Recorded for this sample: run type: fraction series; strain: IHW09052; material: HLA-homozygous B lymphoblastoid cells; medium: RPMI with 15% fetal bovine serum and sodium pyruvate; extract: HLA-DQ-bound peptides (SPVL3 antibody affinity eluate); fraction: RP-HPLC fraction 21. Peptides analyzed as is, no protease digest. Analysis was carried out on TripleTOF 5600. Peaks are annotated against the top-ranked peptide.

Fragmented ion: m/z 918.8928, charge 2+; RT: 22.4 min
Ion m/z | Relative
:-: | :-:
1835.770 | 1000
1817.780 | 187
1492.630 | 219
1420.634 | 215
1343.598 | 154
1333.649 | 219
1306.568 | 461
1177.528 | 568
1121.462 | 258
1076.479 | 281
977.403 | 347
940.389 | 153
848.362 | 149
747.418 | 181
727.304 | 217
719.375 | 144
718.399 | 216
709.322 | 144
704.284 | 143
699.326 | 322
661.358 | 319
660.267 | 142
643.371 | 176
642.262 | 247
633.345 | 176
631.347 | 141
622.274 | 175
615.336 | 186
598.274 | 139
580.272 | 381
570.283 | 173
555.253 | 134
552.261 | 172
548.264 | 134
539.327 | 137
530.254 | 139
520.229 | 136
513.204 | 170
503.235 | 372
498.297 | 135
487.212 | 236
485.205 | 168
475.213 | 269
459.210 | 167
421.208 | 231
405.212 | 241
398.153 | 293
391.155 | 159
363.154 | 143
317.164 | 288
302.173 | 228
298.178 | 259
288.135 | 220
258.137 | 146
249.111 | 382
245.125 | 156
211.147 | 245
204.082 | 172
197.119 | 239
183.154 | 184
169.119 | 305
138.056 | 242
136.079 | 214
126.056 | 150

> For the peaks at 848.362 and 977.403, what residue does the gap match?
Taking the difference yields 129.041, in agreement with glutamate (E), residue mass 129.043.

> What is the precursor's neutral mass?
Multiplying (m/z − 1.00728) by 2 gives a neutral mass of 1835.771 Da.

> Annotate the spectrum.
249.111 [y2] | 580.272 [y5] | 848.362 [y7] | 977.403 [y8] | 1076.479 [y9] | 1177.528 [y10] | 1306.568 [y11] | 1492.630 [y12] | 660.267 [b6] | 699.326 [y6-H2O] | 513.204 [b5-H2O] | 642.262 [b6-H2O] | 398.153 [EMH internal] | 459.210 [ETVE internal] | 136.079 [Imm-Y]

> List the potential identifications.
TGEGWETVEMHPAYTE 99%

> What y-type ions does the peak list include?
y2, y5, y7, y8, y9, y10, y11 and y12.